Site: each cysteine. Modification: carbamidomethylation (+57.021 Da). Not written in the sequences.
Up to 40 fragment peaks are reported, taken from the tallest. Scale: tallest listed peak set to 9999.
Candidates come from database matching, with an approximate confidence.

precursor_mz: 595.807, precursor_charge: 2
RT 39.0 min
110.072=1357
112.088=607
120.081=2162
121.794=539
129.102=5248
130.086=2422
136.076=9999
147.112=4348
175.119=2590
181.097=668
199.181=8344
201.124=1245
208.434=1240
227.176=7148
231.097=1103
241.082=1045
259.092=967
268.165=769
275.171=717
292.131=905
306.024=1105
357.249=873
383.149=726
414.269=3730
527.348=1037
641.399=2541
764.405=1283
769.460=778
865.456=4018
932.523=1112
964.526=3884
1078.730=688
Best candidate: EEYQNLGPIK
Confidence: confident
Modified residues: none; Calculated monoisotopic mass: 1189.5979 Da; Intensity explained: 48%; Cleavages seen: 7 of 9; Protein: Na(+)/dicarboxylate cotransporter 3 (SLC13A3, Q8WWT9); Location: 330-339; Precursor neutral mass: 1189.599 Da
Explained peaks:
147.112: y1 +K
357.249: y3 +PI
414.269: y4 +G
527.348: y5 +L
641.399: y6 +N
769.460: y7 +Q
932.523: y8 +Y
259.092: b2 +EE
129.102: y1-18
130.086: y1-17
241.082: b2-18
231.097: a2
268.165: int LGP
136.076: imm(Y)

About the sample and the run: The biological source of the sample is Homo sapiens. Sample details: run type: fraction series; material: kidney cortex biopsy, pooled; fraction: gel slice 06. The proteins were cleaved with trypsin. Which instrument? Q Exactive HF.